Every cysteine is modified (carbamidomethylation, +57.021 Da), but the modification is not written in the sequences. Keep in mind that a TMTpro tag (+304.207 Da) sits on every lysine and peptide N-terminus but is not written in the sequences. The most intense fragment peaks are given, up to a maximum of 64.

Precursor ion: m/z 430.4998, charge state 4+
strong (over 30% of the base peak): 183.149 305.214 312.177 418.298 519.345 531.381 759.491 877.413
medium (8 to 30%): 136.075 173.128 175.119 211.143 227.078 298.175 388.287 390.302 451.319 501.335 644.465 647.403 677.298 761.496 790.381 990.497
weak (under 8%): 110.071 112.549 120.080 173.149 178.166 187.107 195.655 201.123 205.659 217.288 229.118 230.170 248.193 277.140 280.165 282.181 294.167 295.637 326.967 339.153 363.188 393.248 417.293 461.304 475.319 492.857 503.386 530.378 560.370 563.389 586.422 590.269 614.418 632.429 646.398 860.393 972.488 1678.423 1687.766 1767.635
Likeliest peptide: LTLPLSLSYDHR
Probability: 99%
Mods: only the fixed ones | Chemical formula: C72[13C]7H128N18[15N]2O22 | Matched intensity: 66% | Precursor neutral mass: 1717.970 Da
Ion assignments:
immonium H 110.071
immonium Y 136.075
internal LS-28 173.128
y1 175.119
internal LP-28 183.149
internal LS 201.123
internal LP 211.143
internal PLS-18 280.165
y2-18 294.167
y4^2+ 295.637
internal PLS 298.175
intact tag 305.214
y2 312.177
y5^2+ 339.153
y9^3+ 363.188
a1 390.302
b1 418.298
b2-18 501.335
b2 519.345
y4 590.269
b3-18 614.418
b3 632.429
y5 677.298
y6 790.381
y7-17 860.393
y7 877.413
y8-18 972.488
y8 990.497

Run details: Proteins were digested with trypsin. Analysis was carried out on Orbitrap Exploris 480. Processing: isotope clusters collapsed and converted to charge 1; other peaks left as measured.